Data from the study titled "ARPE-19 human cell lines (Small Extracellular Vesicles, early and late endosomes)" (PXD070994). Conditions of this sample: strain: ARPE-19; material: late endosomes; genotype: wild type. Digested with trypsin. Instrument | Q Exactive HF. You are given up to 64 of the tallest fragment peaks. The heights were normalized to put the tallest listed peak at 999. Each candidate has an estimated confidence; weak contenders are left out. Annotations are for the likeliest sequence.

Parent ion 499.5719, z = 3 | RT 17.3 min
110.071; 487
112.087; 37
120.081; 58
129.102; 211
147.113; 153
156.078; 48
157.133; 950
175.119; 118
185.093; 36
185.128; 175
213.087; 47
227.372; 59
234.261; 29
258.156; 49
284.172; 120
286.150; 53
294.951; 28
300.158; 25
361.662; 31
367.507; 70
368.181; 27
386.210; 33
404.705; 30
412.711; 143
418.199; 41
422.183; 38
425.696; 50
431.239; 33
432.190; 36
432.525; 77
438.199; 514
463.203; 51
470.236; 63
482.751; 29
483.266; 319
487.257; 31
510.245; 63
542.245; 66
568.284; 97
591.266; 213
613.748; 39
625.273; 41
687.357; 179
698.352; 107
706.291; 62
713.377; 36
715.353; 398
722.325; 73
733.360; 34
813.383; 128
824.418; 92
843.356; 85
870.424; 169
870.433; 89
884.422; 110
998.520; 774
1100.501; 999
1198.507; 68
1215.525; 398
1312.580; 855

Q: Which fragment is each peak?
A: 110.07 = imm(H), 112.09 = imm(R-NH3), 157.13 = a_2+, 175.12 = y_1+, 185.09 = internal PD-CO, 185.13 = b_2+, 213.09 = internal PD, 258.16 = internal TR, 286.15 = y_2-NH3+, 422.18 = y_6++, 438.20 = y_10+++, 463.20 = y_3+, 470.24 = internal PDTR, 510.25 = internal DTRH, 542.25 = y_8-NH3++, 591.27 = y_4+, 706.29 = y_5+, 722.33 = internal PDTRHD, 843.36 = y_6+, 1100.50 = y_8+, 1198.51 = y_9-NH3+, 1215.53 = y_9+, 1312.58 = y_10+

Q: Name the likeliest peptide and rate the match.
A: AIPDTRHDQC(cam)QR
Estimated confidence: secure
Probable co-eluting peptide: REPQGFHK (2+), giving 147.11 = y_1+, 284.17 = y_2+, 431.24 = y_3+, 568.28 = b_5+, 713.38 = y_6+, 715.35 = b_6+